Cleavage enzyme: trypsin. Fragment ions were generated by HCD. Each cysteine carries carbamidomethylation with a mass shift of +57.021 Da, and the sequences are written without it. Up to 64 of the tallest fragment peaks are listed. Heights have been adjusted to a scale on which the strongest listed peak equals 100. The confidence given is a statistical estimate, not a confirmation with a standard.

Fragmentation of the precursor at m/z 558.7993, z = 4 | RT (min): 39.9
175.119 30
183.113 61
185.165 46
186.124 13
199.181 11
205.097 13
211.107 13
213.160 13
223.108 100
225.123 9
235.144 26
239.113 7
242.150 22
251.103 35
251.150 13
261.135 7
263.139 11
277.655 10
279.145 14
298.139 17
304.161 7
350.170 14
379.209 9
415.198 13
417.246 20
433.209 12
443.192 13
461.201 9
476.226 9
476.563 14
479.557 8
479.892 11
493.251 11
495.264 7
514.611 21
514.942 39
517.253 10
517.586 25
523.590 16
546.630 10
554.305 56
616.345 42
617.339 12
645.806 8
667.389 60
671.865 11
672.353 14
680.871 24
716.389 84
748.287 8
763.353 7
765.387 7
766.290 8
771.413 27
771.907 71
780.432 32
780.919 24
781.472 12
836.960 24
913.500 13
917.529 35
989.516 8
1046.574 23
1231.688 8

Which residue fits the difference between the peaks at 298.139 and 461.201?
Gap of 163.062 observed, consistent with residue mass 163.063 for tyrosine (Y).

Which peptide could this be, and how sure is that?
[-17.0265]-QVSYVIQAEGKEHIIHLER (almost certain)

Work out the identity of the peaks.
- y1, 175.119
- a2, 183.113
- internal VI-CO, 185.165
- internal GK, 186.124
- b2, 211.107
- internal VI, 213.160
- internal SY-CO, 223.108
- internal YV-CO, 235.144
- internal IQ, 242.150
- internal SY, 251.103
- internal HI, 251.150
- internal YV, 263.139
- y4++, 277.655
- b3, 298.139
- y2, 304.161
- internal VSY, 350.170
- y3, 417.246
- a4, 433.209
- b4-H2O, 443.192
- b4, 461.201
- y4, 554.305
- y10++, 616.345
- y5, 667.389
- y11-H2O++, 671.865
- y11-NH3++, 672.353
- y11++, 680.871
- y12++, 716.389
- y13-H2O++, 771.413
- y13-NH3++, 771.907
- y14++, 836.960
- y7, 917.529
- y8, 1046.574
- y10, 1231.688

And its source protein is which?
Disintegrin and metalloproteinase domain-containing protein 9 (ADAM9, Q13443), residues 65 to 83.

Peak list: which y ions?
y1, y2, y3, y4, y5, y7, y8, y10, y11, y12 and y14.